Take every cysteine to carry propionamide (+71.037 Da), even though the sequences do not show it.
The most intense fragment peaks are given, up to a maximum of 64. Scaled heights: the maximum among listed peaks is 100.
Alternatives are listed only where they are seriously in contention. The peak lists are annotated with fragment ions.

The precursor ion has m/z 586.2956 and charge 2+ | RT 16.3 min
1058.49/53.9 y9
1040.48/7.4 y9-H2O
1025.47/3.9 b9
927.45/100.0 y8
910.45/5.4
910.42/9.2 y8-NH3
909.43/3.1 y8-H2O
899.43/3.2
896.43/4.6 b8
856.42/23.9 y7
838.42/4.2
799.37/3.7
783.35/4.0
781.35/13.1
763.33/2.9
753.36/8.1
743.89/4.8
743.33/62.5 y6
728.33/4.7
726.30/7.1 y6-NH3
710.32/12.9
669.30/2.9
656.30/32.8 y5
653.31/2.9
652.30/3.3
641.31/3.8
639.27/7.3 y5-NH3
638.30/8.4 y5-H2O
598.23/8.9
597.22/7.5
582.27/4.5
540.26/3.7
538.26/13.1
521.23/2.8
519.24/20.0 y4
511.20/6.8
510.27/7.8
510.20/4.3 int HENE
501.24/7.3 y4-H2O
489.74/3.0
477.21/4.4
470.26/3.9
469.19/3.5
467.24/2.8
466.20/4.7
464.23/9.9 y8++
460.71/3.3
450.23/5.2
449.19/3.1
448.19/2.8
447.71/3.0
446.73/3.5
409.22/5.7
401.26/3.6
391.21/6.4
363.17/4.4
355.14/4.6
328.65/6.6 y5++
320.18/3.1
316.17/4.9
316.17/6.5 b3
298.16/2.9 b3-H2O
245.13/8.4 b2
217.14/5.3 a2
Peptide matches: {"LMALSHENEK": "99%"}
Elemental formula: C49H82N14O17S; Calculated monoisotopic mass: 1170.5703 Da; Mass error: +5.4 ppm; Share of listed intensity explained: 65%; Cleavages seen: 8 of 9; Protein match: Optineurin (OPTN, Q96CV9); Position in protein: 97-106; Organism: Homo sapiens

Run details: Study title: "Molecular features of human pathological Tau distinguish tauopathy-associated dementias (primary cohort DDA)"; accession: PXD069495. Sample origin: Homo sapiens. Sample conditions: material: cerebral cortex; clinical group: Alzheimer disease; extract: sarkosyl-insoluble fraction. Peptides were generated by digestion with trypsin. Source instrument: timsTOF Pro.